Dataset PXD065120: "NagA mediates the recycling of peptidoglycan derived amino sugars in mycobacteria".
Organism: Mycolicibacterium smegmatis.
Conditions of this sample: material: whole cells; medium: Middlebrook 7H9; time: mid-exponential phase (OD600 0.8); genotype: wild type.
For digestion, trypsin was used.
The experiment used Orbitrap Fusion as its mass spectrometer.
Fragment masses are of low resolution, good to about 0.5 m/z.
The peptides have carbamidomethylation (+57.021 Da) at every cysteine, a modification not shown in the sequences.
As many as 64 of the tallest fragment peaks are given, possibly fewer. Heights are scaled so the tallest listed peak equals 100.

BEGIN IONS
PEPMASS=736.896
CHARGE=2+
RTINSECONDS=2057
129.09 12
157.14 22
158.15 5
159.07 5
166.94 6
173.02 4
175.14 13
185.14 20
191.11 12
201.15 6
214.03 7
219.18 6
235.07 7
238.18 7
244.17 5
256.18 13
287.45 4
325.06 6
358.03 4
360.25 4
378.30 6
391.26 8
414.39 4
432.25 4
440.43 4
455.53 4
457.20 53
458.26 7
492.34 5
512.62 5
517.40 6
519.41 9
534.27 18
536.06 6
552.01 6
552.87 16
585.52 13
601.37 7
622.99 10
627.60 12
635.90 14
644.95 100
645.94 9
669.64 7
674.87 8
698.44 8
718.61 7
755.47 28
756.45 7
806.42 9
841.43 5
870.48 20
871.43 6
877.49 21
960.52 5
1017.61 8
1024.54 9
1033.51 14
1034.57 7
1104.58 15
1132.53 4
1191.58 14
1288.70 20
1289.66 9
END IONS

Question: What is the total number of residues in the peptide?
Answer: Residue count: 14.

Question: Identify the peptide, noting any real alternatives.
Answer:
- AIPSAYDGLKPGQR - 99%

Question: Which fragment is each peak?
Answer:
- y12++, 644.95
- y4, 457.20
- y7, 755.47
- a2 or y1-H2O, 157.14
- y8, 870.48
- y12, 1288.70
- b2, 185.14
- y10++, 552.87
- y10, 1104.58
- y9, 1033.51
- y12-H2O++, 635.90
- y11, 1191.58
- y1, 175.14
- y12 13C, 1289.66
- y6, 698.44
- y9 13C, 1034.57
- y4 13C, 458.26
- y7 13C, 756.45
- y9++, 517.40
- y7++, 378.30
- y3, 360.25